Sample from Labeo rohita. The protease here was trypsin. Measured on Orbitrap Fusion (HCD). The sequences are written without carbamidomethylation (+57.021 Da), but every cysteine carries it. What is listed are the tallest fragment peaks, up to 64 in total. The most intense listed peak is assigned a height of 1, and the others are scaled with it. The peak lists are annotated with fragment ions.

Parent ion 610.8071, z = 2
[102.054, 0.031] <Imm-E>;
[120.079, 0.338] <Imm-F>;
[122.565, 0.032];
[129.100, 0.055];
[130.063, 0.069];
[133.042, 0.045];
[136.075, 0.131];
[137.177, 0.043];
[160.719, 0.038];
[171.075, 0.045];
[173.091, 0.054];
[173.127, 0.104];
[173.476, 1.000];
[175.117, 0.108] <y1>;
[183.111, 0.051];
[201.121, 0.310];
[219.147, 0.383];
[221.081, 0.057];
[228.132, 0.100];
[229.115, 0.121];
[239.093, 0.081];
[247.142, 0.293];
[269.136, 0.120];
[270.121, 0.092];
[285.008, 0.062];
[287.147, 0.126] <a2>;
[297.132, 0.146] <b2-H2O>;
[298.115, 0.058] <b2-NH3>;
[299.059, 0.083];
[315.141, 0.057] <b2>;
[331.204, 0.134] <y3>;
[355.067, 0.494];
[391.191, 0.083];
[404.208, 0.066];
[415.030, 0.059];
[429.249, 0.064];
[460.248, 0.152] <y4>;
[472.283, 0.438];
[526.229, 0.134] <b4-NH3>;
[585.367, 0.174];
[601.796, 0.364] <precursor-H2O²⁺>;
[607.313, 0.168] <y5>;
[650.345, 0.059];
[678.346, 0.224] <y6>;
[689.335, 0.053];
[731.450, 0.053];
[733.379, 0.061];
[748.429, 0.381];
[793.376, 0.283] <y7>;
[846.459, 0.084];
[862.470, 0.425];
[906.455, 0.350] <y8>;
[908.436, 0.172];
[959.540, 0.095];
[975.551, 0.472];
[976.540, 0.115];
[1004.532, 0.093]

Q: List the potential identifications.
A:
1. QWLDAFEVGR	almost certain, 99%

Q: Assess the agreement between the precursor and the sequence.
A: The error is +0.9 ppm, given a calculated m/z of 610.8066.